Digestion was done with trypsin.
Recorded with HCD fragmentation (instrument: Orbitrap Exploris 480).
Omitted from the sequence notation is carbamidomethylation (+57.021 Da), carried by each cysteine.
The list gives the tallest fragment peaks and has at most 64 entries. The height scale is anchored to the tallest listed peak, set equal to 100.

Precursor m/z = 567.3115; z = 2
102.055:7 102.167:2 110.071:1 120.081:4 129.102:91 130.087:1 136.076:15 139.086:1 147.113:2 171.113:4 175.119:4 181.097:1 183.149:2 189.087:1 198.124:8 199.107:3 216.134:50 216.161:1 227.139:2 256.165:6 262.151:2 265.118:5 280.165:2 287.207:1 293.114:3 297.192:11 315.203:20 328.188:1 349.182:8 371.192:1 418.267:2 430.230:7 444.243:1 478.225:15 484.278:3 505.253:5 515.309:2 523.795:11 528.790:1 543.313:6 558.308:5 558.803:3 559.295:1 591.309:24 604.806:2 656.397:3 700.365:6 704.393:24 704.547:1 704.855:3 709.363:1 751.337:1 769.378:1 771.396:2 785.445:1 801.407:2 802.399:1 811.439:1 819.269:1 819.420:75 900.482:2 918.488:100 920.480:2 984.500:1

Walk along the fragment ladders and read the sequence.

The neutral mass is 1132.608 Da for the 2+ precursor at m/z 567.3115.

y series read C-terminus first; origin at water plus a proton (19.018):
y1 175.119: +156.101 = R
y2 262.151: +87.032 = S
y3 349.182: +87.031 = S
y4 478.225: +129.043 = E
y5 591.309: +113.084 = L/I
y6 704.393: +113.084 = L/I
y7 819.420: +115.027 = D
y8 918.488: +99.068 = V
The last y ion falls 215.13 short of MH+, which corresponds to a gap that could be K + S

b series from the N-terminal end, starting value H+ (1.007):
b2 216.134: +215.127 = a gap that could be K + S
b3 315.203: +99.069 = V
b4 430.230: +115.027 = D
b5 543.313: +113.083 = L/I
b6 656.397: +113.084 = L/I
b7 785.445: +129.048 = E
The whole peptide (MH+ - H2O) lies 330.16 above the last b ion, matching an open gap

Reading, N- to C-terminus: <215.127>VDLLESSR (unresolved stretches are given as masses). I and L are not distinguished.

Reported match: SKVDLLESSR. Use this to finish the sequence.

The gap of 215.127 is SK, calculated 215.127.
Its calculated mass is 1132.609 Da, and the precursor gives 1132.608.

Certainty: secure, 99%
Peak identities: 918.488 [y8], 819.420 [y7], 216.134 [b2], 704.393 [y6], 591.309 [y5], 315.203 [b3], 478.225 [y4], 523.795 [y9^2], 297.192 [b3-H2O], 198.124 [b2-H2O], 349.182 [y3], 430.230 [b4], 102.055 [imm(E)], 543.313 [b5], 558.308 [precursor-H2O^2], 175.119 [y1], 656.397 [b6], 199.107 [b2-NH3], 558.803 [precursor-NH3^2], 900.482 [y8-H2O], 262.151 [y2], 801.407 [y7-H2O], 785.445 [b7], 287.207 [a3], 802.399 [y7-NH3], 328.188 [int. VDL]